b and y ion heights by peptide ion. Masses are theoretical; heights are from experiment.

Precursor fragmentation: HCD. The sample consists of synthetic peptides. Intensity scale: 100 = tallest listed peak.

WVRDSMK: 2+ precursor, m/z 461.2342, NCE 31
147.113	100	y1+
278.153	16	y2+
286.155	9	b2+
365.185	55	y3+
480.212	9	y4+
557.283	56	b4+
636.313	47	y5+
644.315	36	b5+
735.382	51	y6+
775.356	70	b6+

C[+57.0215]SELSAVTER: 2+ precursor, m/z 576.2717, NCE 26
175.119	6	y1+
248.070	30	b2+
304.162	4	y2+
377.113	52	b3+
405.209	23	y3+
490.197	18	b4+
504.278	21	y4+
575.315	35	y5+
577.229	3	b5+
648.266	2	b6+
662.347	100	y6+
747.334	3	b7+
775.431	56	y7+
904.473	49	y8+
991.505	15	y9+

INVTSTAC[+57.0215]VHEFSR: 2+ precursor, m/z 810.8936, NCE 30
175.119	21	y1+
228.134	100	b2+
327.203	24	b3+
409.219	20	y3+
428.250	5	b4+
538.262	25	y4+
597.272	23	y10++
647.796	30	y11++
675.321	32	y5+
697.330	24	y12++
754.352	31	y13++
774.389	27	y6+
934.420	34	y7+
1005.457	43	y8+
1106.505	40	y9+
1193.537	78	y10+
1294.584	94	y11+
1393.653	29	y12+

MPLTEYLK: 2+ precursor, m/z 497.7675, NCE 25
147.113	4	y1+
229.101	5	b2+
260.197	1	y2+
342.185	6	b3+
383.721	3	y6++
432.247	100	y7++
552.303	3	y4+
653.350	15	y5+
735.338	1	b6+
766.435	26	y6+
863.487	64	y7+

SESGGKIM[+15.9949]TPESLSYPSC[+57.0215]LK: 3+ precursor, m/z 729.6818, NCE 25
147.113	4	y1+
217.082	61	b2+
302.660	7	y5++
304.114	10	b3+
384.191	4	y6++
403.689	2	b8++
420.228	2	y3+
454.213	4	b9++
502.740	2	b10++
507.260	5	y4+
527.766	2	y9++
546.252	4	b6+
567.261	9	b11++
604.312	100	y5+
610.777	17	b12++
640.813	31	y11++
667.319	9	b13++
691.337	16	y12++
710.835	14	b14++
764.855	2	y13++
767.376	40	y6+
792.367	2	b15++
806.371	8	b8+
854.408	87	y7+
907.419	28	b9+
913.955	4	y16++
942.466	11	y17++
967.492	15	y8+
985.982	85	y18++
1004.472	3	b10+
1054.524	21	y9+
1133.514	7	b11+
1183.566	4	y10+
1220.546	6	b12+
1280.619	11	y11+
1333.630	2	b13+

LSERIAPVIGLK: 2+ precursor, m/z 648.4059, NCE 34
147.113	66	y1+
201.123	2	b2+
260.197	25	y2+
317.218	55	y3+
335.698	7	b6++
384.224	32	b7++
430.302	24	y4+
433.758	9	b8++
483.827	7	y9++
486.267	12	b4+
490.300	3	b9++
518.811	9	b10++
548.348	2	y10++
591.864	3	y11++
599.351	3	b5+
626.424	16	y6+
670.388	29	b6+
697.461	8	y7+
767.441	2	b7+
810.545	4	y8+
866.509	92	b8+
979.594	31	b9+
1036.615	100	b10+
1149.699	29	b11+